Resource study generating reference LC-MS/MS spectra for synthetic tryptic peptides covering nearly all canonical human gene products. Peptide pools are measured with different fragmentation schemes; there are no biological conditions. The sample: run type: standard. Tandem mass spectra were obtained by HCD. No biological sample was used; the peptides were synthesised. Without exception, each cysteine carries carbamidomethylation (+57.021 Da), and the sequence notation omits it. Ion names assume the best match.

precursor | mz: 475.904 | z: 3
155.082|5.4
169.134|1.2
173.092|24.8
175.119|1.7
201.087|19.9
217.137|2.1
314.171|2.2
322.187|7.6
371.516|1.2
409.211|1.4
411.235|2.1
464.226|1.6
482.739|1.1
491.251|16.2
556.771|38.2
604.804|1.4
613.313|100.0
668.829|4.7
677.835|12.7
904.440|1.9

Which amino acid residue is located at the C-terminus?
Residue: arginine (R).

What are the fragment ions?
175.119 -> y1 +R; 322.187 -> y2 +F; 411.235 -> y6++; 491.251 -> y7++ +C; 556.771 -> y8++ +M; 371.516 -> y8+++; 613.313 -> y9++ +L; 409.211 -> y9+++; 677.835 -> y10++ +E; 201.087 -> b2 +AE; 314.171 -> b3 +L; 482.739 -> y7-NH3++; 604.804 -> y9-NH3++; 668.829 -> y10-H2O++; 173.092 -> a2

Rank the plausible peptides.
* AELMCTLREFR (confidence 99%)